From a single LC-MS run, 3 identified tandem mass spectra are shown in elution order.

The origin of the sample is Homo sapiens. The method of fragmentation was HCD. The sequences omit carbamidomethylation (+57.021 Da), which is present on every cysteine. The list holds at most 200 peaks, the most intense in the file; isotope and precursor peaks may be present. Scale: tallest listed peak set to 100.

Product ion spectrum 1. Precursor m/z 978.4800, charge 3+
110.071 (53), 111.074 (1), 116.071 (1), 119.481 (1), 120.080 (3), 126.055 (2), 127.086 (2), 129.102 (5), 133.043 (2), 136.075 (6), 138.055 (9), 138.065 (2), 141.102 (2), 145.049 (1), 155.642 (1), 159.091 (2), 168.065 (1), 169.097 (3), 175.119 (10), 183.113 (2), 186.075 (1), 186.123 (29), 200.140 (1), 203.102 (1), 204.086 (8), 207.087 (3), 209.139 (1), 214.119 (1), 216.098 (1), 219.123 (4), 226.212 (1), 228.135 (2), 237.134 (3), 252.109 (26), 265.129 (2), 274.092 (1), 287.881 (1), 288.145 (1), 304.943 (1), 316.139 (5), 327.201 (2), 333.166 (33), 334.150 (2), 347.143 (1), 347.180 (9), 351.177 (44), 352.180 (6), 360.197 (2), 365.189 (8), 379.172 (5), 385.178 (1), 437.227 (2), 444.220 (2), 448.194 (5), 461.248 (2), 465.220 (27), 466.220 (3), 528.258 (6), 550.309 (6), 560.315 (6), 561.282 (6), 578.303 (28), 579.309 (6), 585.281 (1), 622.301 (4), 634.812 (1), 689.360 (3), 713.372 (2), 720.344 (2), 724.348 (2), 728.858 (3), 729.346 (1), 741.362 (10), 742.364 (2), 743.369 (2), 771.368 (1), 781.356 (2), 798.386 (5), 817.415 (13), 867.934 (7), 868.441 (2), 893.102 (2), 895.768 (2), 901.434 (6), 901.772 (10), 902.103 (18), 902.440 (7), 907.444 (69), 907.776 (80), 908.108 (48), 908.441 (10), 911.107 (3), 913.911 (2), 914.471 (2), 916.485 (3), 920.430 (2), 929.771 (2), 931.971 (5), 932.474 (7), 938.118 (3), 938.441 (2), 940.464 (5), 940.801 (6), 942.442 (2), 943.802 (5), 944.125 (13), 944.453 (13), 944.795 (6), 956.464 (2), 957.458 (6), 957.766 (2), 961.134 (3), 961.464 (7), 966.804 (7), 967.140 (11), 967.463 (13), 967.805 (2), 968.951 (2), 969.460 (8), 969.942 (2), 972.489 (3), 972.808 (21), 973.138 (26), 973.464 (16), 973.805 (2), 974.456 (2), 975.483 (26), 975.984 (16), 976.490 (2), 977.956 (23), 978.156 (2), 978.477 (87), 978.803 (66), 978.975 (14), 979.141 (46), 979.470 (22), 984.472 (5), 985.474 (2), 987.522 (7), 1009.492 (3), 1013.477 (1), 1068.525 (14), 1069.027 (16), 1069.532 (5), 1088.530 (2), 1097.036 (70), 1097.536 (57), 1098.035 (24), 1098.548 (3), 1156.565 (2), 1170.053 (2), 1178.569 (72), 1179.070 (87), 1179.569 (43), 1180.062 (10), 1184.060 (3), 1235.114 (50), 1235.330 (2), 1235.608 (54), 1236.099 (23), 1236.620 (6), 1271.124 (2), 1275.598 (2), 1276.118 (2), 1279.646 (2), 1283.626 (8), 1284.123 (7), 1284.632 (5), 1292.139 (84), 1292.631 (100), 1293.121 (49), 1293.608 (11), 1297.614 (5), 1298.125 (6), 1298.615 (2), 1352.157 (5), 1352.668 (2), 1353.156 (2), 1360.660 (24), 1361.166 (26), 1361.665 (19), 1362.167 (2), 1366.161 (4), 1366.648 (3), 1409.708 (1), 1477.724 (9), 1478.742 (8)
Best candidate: NVHNLYGWSQTRPTYEAVQEVTGQR [near certain, 99%]
Molecular formula: C128H193N39O41
Calculated mass: 2932.4216 Da
Explained intensity: 80%
Explained peaks: [(110.071, "immonium H"), (111.074, "immonium H iso1"), (136.075, "immonium Y"), (159.091, "immonium W"), (175.119, "y1"), (186.123, "a2"), (200.140, "internal NL-CO"), (209.139, "internal VH-CO"), (214.119, "b2"), (216.098, "internal SQ"), (228.135, "internal NL"), (237.134, "internal VH"), (252.109, "internal HN"), (333.166, "b3-H2O"), (334.150, "b3-NH3"), (351.177, "b3"), (352.180, "b3 iso1"), (360.197, "y3"), (437.227, "a4"), (444.220, "y4-NH3"), (448.194, "b4-NH3"), (461.248, "y4"), (465.220, "b4"), (466.220, "b4 iso1"), (528.258, "internal HNLY"), (550.309, "a5"), (560.315, "y5"), (561.282, "b5-NH3"), (578.303, "b5"), (579.309, "b5 iso1"), (689.360, "y6"), (713.372, "a6"), (720.344, "b12-NH3 2+"), (724.348, "b6-NH3"), (728.858, "b12 2+"), (741.362, "b6"), (742.364, "b6 iso1"), (743.369, "b6 iso2"), (781.356, "b7-NH3"), (798.386, "b7"), (817.415, "y7"), (867.934, "y15 2+"), (868.441, "y15 2+ iso1"), (907.444, "y23 3+"), (907.776, "y23 3+ iso1"), (908.108, "y23 3+ iso2"), (908.441, "y23 3+ iso3"), (916.485, "y8"), (931.971, "y16 2+"), (932.474, "y16 2+ iso1"), (940.464, "y24 3+"), (940.801, "y24 3+ iso1"), (972.808, "prec-NH3 3+"), (973.138, "prec-NH3 3+ iso1"), (973.464, "prec-NH3 3+ iso2"), (973.805, "prec-NH3 3+ iso3"), (975.483, "y17 2+"), (975.984, "y17 2+ iso1"), (976.490, "y17 2+ iso2"), (978.477, "prec 3+"), (978.803, "prec 3+ iso1"), (979.141, "prec 3+ iso2"), (979.470, "prec 3+ iso3"), (984.472, "b8"), (985.474, "b8 iso1"), (987.522, "y9"), (1068.525, "y18 2+"), (1069.027, "y18 2+ iso1"), (1069.532, "y18 2+ iso2"), (1088.530, "y19-NH3 2+"), (1097.036, "y19 2+"), (1097.536, "y19 2+ iso1"), (1098.035, "y19 2+ iso2"), (1170.053, "y20-NH3 2+"), (1178.569, "y20 2+"), (1179.070, "y20 2+ iso1"), (1179.569, "y20 2+ iso2"), (1180.062, "y20 2+ iso3"), (1235.114, "y21 2+"), (1235.608, "y21 2+ iso1"), (1236.099, "y21 2+ iso2"), (1283.626, "y22-NH3 2+"), (1284.123, "y22-NH3 2+ iso1"), (1284.632, "y22-NH3 2+ iso2"), (1292.139, "y22 2+"), (1292.631, "y22 2+ iso1"), (1352.157, "y23-NH3 2+"), (1352.668, "y23-NH3 2+ iso1"), (1360.660, "y23 2+"), (1361.166, "y23 2+ iso1"), (1361.665, "y23 2+ iso2"), (1362.167, "y23 2+ iso3"), (1477.724, "y13")]

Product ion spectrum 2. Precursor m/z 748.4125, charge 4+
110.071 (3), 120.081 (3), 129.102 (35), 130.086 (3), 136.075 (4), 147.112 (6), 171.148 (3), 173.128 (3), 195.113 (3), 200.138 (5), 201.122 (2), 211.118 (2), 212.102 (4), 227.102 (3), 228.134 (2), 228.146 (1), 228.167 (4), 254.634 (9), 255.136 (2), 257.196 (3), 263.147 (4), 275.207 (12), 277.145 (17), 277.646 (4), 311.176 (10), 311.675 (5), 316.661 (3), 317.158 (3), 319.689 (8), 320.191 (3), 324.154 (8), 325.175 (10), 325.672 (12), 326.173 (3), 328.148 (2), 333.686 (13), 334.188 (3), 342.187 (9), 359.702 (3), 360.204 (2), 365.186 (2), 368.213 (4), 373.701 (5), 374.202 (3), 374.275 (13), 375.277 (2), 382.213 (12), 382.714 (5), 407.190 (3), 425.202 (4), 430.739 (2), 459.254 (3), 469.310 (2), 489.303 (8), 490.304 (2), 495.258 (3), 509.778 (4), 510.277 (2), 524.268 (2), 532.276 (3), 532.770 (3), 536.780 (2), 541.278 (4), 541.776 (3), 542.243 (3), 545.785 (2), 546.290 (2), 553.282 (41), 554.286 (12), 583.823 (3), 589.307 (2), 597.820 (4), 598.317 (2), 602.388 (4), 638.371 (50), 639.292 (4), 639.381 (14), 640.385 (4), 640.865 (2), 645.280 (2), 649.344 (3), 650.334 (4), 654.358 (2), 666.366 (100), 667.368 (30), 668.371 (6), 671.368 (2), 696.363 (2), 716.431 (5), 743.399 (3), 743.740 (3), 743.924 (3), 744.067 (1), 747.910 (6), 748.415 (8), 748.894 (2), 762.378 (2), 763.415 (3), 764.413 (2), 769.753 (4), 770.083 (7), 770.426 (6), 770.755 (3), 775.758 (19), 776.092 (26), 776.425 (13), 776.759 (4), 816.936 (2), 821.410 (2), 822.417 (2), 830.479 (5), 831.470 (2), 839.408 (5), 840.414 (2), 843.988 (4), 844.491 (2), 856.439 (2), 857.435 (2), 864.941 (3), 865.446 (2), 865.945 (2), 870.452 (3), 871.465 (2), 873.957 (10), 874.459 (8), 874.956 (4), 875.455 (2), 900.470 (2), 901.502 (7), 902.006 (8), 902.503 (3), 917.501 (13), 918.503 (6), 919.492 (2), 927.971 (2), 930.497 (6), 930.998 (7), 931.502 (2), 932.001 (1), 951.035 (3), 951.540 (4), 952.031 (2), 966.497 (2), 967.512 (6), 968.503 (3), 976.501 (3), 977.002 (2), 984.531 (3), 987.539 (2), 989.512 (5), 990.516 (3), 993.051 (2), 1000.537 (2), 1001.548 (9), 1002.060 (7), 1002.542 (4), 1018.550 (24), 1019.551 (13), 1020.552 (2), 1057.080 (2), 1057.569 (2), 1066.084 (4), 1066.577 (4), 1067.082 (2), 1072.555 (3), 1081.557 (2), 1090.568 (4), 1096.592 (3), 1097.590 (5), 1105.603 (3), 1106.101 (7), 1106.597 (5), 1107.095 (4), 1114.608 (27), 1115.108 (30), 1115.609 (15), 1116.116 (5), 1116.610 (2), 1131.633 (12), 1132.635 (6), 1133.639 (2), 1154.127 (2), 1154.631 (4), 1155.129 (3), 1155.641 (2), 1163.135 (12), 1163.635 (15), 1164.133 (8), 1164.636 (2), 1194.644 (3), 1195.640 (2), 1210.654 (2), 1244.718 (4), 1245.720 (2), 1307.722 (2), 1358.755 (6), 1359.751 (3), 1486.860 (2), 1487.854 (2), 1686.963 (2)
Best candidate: ARNPNLPPETVDSLKNILTSNNIDVKK [near certain, 99%]
Molecular formula: C129H220N38O43
Calculated mass: 2989.6196 Da
Explained intensity: 76%
Taxon: Homo sapiens
Explained peaks: [(129.102, "y1-H2O"), (130.086, "y1-NH3"), (147.112, "y1"), (173.128, "internal TV-CO"), (195.113, "internal PP"), (200.138, "internal NL-CO"), (201.122, "internal TV"), (211.118, "b2-NH3"), (212.102, "internal NP"), (227.102, "internal PE"), (228.134, "internal NL"), (228.146, "b2"), (257.196, "y2-H2O"), (275.207, "y2"), (277.145, "b5 2+"), (277.646, "b5 2+ iso1"), (324.154, "internal PPE"), (325.175, "b6-NH3 2+"), (328.148, "internal PET"), (333.686, "b6 2+"), (334.188, "b6 2+ iso1"), (342.187, "b3"), (373.701, "b7-NH3 2+"), (374.202, "b7-NH3 2+ iso1"), (374.275, "y3"), (375.277, "y3 iso1"), (382.213, "b7 2+"), (382.714, "b7 2+ iso1"), (425.202, "internal PPET"), (430.739, "b8 2+"), (459.254, "y8 2+"), (469.310, "internal LKNI"), (489.303, "y4"), (490.304, "y4 iso1"), (495.258, "b9 2+"), (509.778, "y9 2+"), (510.277, "y9 2+ iso1"), (524.268, "internal PPETV"), (536.780, "b10-H2O 2+"), (542.243, "internal PETVD"), (545.785, "b10 2+"), (546.290, "b10 2+ iso1"), (553.282, "b5"), (554.286, "b5 iso1"), (602.388, "y5"), (638.371, "a6"), (639.292, "internal PPETVD"), (649.344, "b6-NH3"), (666.366, "b6"), (667.368, "b6 iso1"), (668.371, "b6 iso2"), (671.368, "y12-NH3 2+"), (716.431, "y6"), (743.924, "y13 2+"), (748.415, "prec 4+"), (763.415, "b7"), (764.413, "b7 iso1"), (775.758, "y21 3+"), (776.092, "y21 3+ iso1"), (776.425, "y21 3+ iso2"), (776.759, "y21 3+ iso3"), (816.936, "b15 2+"), (843.988, "y15 2+"), (844.491, "y15 2+ iso1"), (873.957, "b16 2+"), (874.459, "b16 2+ iso1"), (874.956, "b16 2+ iso2"), (875.455, "b16 2+ iso3"), (900.470, "y8-NH3"), (901.502, "y16 2+"), (902.006, "y16 2+ iso1"), (902.503, "y16 2+ iso2"), (917.501, "y8"), (918.503, "y8 iso1"), (930.497, "b17 2+"), (930.998, "b17 2+ iso1"), (931.502, "b17 2+ iso2"), (932.001, "b17 2+ iso3"), (951.035, "y17 2+"), (951.540, "y17 2+ iso1"), (989.512, "b9"), (990.516, "b9 iso1"), (993.051, "y18-NH3 2+"), (1000.537, "y9-H2O"), (1018.550, "y9"), (1019.551, "y9 iso1"), (1020.552, "y9 iso2"), (1057.080, "y19-H2O 2+"), (1066.084, "y19 2+"), (1066.577, "y19 2+ iso1"), (1067.082, "y19 2+ iso2"), (1072.555, "b10-H2O"), (1090.568, "b10"), (1105.603, "y20-H2O 2+"), (1106.101, "y20-NH3 2+"), (1106.597, "y20-NH3 2+ iso1"), (1107.095, "y20-NH3 2+ iso2"), (1114.608, "y20 2+"), (1115.108, "y20 2+ iso1"), (1115.609, "y20 2+ iso2"), (1116.116, "y20 2+ iso3"), (1131.633, "y10"), (1132.635, "y10 iso1"), (1133.639, "y10 iso2"), (1154.127, "y21-H2O 2+"), (1154.631, "y21-H2O 2+ iso1"), (1155.129, "y21-H2O 2+ iso2"), (1163.135, "y21 2+"), (1163.635, "y21 2+ iso1"), (1164.133, "y21 2+ iso2"), (1164.636, "y21 2+ iso3"), (1244.718, "y11"), (1245.720, "y11 iso1"), (1358.755, "y12"), (1359.751, "y12 iso1"), (1486.860, "y13"), (1487.854, "y13 iso1"), (1686.963, "y15")]

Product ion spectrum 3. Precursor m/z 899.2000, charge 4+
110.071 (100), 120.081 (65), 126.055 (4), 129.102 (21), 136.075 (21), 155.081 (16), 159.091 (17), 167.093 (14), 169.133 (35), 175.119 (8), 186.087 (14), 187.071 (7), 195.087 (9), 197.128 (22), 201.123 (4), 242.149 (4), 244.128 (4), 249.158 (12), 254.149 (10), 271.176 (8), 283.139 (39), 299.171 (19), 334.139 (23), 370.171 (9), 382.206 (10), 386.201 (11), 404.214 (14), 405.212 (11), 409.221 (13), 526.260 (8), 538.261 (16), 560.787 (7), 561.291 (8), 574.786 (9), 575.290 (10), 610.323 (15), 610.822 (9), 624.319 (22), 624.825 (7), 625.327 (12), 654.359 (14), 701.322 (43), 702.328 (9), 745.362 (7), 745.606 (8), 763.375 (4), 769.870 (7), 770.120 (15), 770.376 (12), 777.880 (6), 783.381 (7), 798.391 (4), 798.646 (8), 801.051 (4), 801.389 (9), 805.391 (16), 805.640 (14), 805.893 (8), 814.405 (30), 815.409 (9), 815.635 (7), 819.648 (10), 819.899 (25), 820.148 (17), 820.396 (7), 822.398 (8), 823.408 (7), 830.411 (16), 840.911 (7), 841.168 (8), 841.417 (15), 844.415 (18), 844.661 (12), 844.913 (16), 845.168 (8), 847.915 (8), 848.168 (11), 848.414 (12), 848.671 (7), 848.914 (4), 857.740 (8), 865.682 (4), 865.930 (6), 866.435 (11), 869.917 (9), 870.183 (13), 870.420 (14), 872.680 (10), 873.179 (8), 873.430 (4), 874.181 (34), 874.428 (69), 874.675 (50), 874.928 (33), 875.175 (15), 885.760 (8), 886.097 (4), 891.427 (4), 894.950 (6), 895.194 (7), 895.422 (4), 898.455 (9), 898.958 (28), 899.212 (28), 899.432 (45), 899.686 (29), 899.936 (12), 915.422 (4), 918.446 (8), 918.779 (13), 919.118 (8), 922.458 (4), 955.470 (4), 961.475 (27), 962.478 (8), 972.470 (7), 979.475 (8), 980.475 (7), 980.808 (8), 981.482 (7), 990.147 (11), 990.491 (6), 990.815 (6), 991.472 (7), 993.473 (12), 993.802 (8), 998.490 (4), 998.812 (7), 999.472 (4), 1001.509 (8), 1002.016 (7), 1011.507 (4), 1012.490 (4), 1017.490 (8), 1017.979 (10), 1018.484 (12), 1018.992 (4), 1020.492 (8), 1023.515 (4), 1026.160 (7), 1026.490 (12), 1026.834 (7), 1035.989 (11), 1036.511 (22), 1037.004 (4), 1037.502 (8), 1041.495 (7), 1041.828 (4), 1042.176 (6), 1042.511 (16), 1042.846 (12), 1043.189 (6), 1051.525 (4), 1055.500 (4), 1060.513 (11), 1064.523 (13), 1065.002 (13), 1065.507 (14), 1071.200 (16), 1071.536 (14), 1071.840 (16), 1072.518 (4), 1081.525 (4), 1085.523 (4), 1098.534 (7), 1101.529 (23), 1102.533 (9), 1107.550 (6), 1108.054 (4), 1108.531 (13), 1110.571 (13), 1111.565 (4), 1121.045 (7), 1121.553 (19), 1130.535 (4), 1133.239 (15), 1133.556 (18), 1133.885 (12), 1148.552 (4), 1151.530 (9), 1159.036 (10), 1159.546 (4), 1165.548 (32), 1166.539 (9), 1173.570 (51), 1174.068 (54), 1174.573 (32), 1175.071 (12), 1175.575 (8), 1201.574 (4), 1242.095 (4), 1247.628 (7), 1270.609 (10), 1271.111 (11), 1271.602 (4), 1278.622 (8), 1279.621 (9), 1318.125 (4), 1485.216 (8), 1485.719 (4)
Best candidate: VPGQSGVVESIGHPTLPYRDNLFCEWHLQGLS selected as M+1 [very likely, 90%]
Molecular formula: C161H242N44O48S
Calculated mass: 3591.7569 Da
Explained intensity: 40%
Taxon: Homo sapiens
Explained peaks: [(110.071, "immonium H"), (120.081, "immonium F"), (136.075, "immonium Y"), (159.091, "immonium W"), (169.133, "a2"), (197.128, "b2"), (201.123, "y2-H2O"), (244.128, "internal SGV"), (254.149, "b3"), (283.139, "internal PGQ"), (299.171, "internal LQG"), (370.171, "internal PGQS"), (382.206, "b4"), (386.201, "y4-H2O"), (404.214, "y4"), (526.260, "b6"), (624.319, "b13 2+"), (624.825, "b13 2+ iso1"), (654.359, "y6"), (874.181, "y31 4+"), (874.428, "y31 4+ iso1"), (874.675, "y31 4+ iso2"), (874.928, "y31 4+ iso3"), (918.446, "b25 3+"), (918.779, "b25 3+ iso1"), (919.118, "b25 3+ iso2"), (922.458, "b10-H2O"), (990.147, "y25 3+"), (1017.979, "y16 2+"), (1018.484, "y16 2+ iso1"), (1018.992, "y16 2+ iso2"), (1026.160, "b27 3+"), (1026.490, "b27 3+ iso1"), (1026.834, "b27 3+ iso2"), (1036.511, "b11-NH3"), (1042.176, "y27 3+"), (1042.511, "y27 3+ iso1"), (1042.846, "y27 3+ iso2"), (1043.189, "y27 3+ iso3"), (1071.200, "y28 3+"), (1071.536, "y28 3+ iso1"), (1110.571, "b12"), (1173.570, "y19 2+"), (1174.068, "y19 2+ iso1"), (1174.573, "y19 2+ iso2"), (1175.071, "y19 2+ iso3"), (1242.095, "y20 2+"), (1247.628, "b13"), (1270.609, "y21 2+"), (1271.111, "y21 2+ iso1"), (1271.602, "y21 2+ iso2"), (1318.125, "y22-H2O 2+")]